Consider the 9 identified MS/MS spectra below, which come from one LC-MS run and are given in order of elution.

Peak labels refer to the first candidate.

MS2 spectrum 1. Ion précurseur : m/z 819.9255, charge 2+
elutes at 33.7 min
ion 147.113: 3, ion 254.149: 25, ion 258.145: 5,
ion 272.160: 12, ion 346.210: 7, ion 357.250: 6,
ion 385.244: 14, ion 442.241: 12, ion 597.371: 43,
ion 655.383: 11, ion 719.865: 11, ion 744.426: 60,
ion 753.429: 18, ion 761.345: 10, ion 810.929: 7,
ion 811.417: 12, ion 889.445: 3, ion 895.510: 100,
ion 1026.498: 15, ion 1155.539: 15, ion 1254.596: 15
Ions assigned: 147.113 (y1) | 254.149 (b3-H2O) | 258.145 (y2-NH3) | 272.160 (b3) | 346.210 (y3) | 357.250 (a4) | 385.244 (b4) | 719.865 (y13++) | 761.345 (y7) | 810.929 (p-H2O++) | 811.417 (p-NH3++) | 889.445 (y8) | 1026.498 (y9) | 1155.539 (y10) | 1254.596 (y11)
Likeliest peptide: VTAIVEHKDANDAQK 99%
Molecular formula: C69H115N21O25
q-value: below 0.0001
Measured neutral mass: 1637.836 Da
Residues the ladder does not order: V1-T2, D9-D12, A13-Q14

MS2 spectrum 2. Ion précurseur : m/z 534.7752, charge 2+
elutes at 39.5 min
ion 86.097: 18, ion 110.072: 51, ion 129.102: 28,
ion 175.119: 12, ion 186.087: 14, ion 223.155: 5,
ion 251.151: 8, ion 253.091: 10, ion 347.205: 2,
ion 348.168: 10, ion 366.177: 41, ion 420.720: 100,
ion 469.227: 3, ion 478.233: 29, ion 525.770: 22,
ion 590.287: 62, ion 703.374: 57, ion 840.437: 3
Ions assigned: 86.097 (L/I immonium) | 110.072 (H immonium) | 175.119 (y1) | 223.155 (int(HL-CO)) | 251.151 (int(HL)) | 253.091 (int(DH)) | 347.205 (y3) | 348.168 (b3-H2O) | 366.177 (b3) | 420.720 (y7++) | 469.227 (y8-H2O++) | 478.233 (y8++) | 525.770 (p-H2O++) | 590.287 (y5) | 703.374 (y6) | 840.437 (y7)
Likeliest peptide: LDHLNETAR 99%
Molecular formula: C44H73N15O16
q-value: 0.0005
Measured neutral mass: 1067.536 Da
Residues the ladder does not order: N5-E6, T7-A8

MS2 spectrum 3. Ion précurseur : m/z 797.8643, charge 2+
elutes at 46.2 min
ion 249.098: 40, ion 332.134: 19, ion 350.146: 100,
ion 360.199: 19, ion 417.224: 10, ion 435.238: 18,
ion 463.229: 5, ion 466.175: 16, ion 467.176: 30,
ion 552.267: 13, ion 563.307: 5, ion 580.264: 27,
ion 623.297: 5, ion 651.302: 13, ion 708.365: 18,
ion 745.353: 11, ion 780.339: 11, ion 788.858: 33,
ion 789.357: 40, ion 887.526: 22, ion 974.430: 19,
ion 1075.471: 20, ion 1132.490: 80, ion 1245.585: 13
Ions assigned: 249.098 (b2) | 332.134 (b3-H2O) | 350.146 (b3) | 360.199 (y3) | 463.229 (b4) | 623.297 (y12++) | 745.353 (y7) | 788.858 (p-H2O++) | 789.357 (p-NH3++) | 974.430 (y9) | 1075.471 (y10) | 1132.490 (y11) | 1245.585 (y12)
Likeliest peptide: [Gln->pyro-Glu]-QHTLGTNDQAADNAR 99%
Molecular formula: C63H99N23O26
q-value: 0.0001
Measured neutral mass: 1593.714 Da
Residues the ladder does not order: Q1-H2, N7-D8, Q9-D12, N13-R15

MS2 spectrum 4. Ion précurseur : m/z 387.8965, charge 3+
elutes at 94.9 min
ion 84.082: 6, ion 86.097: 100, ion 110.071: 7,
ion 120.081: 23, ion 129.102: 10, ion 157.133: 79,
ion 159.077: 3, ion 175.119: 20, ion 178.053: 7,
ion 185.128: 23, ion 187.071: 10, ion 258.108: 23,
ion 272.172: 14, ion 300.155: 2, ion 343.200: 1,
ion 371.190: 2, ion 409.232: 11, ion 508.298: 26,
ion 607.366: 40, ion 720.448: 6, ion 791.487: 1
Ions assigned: 86.097 (L/I immonium) | 110.071 (H immonium) | 157.133 (a2) | 159.077 (int(AD-CO)) | 175.119 (y1) | 185.128 (b2) | 187.071 (int(AD)) | 258.108 (int(ADA)) | 272.172 (y2) | 300.155 (int(LAD)) | 343.200 (a4) | 371.190 (b4) | 409.232 (y3) | 508.298 (y4) | 607.366 (y5) | 720.448 (y6) | 791.487 (y7)
Likeliest peptide: ALADAIVVHPR 99%
Molecular formula: C52H88N16O14
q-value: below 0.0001
Measured neutral mass: 1160.668 Da
Residues the ladder does not order: A1-L2, A3-D4

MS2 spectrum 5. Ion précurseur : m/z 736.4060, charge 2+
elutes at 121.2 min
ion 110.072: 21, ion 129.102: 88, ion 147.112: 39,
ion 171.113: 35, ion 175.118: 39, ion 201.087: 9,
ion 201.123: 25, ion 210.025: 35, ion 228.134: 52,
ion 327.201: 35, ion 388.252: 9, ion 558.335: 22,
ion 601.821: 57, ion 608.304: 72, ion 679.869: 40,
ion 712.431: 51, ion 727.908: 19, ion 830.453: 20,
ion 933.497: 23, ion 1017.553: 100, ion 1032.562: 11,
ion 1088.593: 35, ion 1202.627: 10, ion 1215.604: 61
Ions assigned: 129.102 (y1-H2O) | 147.112 (y1) | 171.113 (b2) | 388.252 (y3) | 601.821 (y11++) | 679.869 (y13++) | 1017.553 (y9) | 1088.593 (y10) | 1202.627 (y11)
Likeliest peptide: IGVNAGSLEKDLQK 99%
Molecular formula: C63H110N18O22
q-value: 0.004
Measured neutral mass: 1470.797 Da
Residues the ladder does not order: G6-D11, L12-Q13

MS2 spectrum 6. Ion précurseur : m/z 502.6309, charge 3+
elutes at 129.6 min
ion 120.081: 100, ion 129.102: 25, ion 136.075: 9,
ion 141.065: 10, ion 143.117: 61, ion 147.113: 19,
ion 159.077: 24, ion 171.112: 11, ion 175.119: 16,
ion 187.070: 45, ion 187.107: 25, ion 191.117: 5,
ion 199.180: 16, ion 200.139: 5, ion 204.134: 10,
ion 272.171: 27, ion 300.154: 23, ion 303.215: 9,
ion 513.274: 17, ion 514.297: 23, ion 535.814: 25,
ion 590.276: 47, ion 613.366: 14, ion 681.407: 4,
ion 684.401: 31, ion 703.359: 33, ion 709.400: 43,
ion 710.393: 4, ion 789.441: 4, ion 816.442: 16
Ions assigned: 120.081 (b2-NH3++) | 175.119 (y1) | 272.171 (y2) | 513.274 (b5) | 514.297 (y4) | 613.366 (y5) | 681.407 (a7) | 684.401 (y6) | 709.400 (b7)
Likeliest peptide: RVGEAPVIAVIEPR 99%
Molecular formula: C67H116N20O19
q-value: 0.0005
Measured neutral mass: 1504.871 Da
Residues the ladder does not order: R1-A5, P6-V7, I11-E12

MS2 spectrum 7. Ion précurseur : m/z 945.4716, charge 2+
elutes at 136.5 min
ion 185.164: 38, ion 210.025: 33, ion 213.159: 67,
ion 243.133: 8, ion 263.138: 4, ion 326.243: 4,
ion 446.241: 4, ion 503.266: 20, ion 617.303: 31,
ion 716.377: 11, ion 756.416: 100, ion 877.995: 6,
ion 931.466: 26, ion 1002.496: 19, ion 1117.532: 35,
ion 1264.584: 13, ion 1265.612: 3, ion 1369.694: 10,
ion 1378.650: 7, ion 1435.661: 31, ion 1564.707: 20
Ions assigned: 185.164 (a2) | 213.159 (b2) | 243.133 (int(IE)) | 326.243 (b3) | 446.241 (y4) | 503.266 (y5) | 617.303 (y6) | 716.377 (y7) | 931.466 (y9) | 1002.496 (y10) | 1117.532 (y11) | 1264.584 (y12) | 1369.694 (b13-H2O) | 1378.650 (y13) | 1435.661 (y14) | 1564.707 (y15)
Likeliest peptide: VIIEGNFDASQVNGPAMK 99%
Molecular formula: C82H132N22O27S
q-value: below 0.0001
Measured neutral mass: 1888.929 Da
Residues the ladder does not order: V1-I2, S10-Q11, P15-K18

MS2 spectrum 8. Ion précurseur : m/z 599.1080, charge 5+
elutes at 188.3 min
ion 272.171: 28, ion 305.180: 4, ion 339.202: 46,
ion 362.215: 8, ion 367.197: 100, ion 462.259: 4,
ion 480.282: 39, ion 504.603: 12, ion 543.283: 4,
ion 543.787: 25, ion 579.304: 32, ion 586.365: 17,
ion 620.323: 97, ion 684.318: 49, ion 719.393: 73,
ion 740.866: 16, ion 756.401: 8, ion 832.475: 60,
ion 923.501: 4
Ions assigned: 362.215 (y7++) | 462.259 (y9++) | 504.603 (y15+++) | 543.787 (y10++) | 579.304 (y11++) | 586.365 (y6) | 684.318 (b12++) | 740.866 (b13++) | 756.401 (y15++) | 923.501 (y9)
Likeliest peptide: MTHC[Carbamidomethyl]FALAHLQGIPGSLAYAEHGVAALR 90%
Molecular formula: C133H207N39O36S2
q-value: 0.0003
Measured neutral mass: 2990.504 Da
Residues the ladder does not order: M1-G12, P14-L17, A20-E21, G23-R28

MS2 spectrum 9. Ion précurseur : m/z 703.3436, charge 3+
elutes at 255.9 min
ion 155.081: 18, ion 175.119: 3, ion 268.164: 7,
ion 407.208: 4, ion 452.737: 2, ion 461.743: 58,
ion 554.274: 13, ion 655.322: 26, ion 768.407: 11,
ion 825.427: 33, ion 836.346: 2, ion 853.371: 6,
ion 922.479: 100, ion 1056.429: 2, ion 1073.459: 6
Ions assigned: 155.081 (int(PG)) | 175.119 (y1) | 268.164 (int(GIP)) | 407.208 (y3) | 452.737 (y8-H2O++) | 461.743 (y8++) | 554.274 (y4) | 655.322 (y5) | 768.407 (y6) | 825.427 (y7) | 836.346 (b7-NH3) | 853.371 (b7) | 922.479 (y8) | 1056.429 (b9-NH3) | 1073.459 (b9)
Likeliest peptide: YDLNFAEYGIPGLTFMTR 99%
Molecular formula: C98H142N22O28S
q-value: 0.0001
Measured neutral mass: 2107.009 Da
Residues the ladder does not order: Y1-E7, Y8-G9, M16-T17

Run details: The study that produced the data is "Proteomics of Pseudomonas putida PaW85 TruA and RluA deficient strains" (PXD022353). The specimen is from Pseudomonas putida KT2440. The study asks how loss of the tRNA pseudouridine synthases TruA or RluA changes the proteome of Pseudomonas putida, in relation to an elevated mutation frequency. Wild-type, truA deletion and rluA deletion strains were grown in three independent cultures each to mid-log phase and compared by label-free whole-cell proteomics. Sample conditions: strain: PaW85 (KT2440 isogenic); material: whole cells; genotype: wild type; medium: M9 glucose + casamino acids; time: mid-log phase. Digestion of the proteins employed trypsin. Acquired on LTQ Orbitrap XL.